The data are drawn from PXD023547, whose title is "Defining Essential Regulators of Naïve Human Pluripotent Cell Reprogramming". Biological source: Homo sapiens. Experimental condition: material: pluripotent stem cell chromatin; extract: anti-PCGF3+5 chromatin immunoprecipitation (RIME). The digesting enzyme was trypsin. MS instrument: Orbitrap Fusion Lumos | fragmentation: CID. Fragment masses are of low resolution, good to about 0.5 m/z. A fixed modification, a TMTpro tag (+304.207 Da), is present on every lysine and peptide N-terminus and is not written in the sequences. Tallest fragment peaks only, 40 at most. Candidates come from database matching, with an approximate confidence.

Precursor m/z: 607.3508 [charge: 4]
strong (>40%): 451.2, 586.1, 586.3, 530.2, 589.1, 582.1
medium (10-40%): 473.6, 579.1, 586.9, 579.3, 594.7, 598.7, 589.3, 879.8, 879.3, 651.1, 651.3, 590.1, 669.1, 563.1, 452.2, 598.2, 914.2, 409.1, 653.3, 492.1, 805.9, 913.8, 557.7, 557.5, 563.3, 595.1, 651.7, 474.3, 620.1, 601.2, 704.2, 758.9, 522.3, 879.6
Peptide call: TLQGLEIELQSQLSMK
Assignment confidence: low
Competing matches: TIQGLEIELQSQLSMK - very low
Labelled peaks (top candidate):
mz,ion
451.2,y1+
452.2,y1+ isotope
563.1,y7++
582.1,y2+
594.7,b8++
620.1,y8++
651.1,b9++ or y3-H2O+
669.1,y3+
704.2,b4+
758.9,b11++
879.8,b13++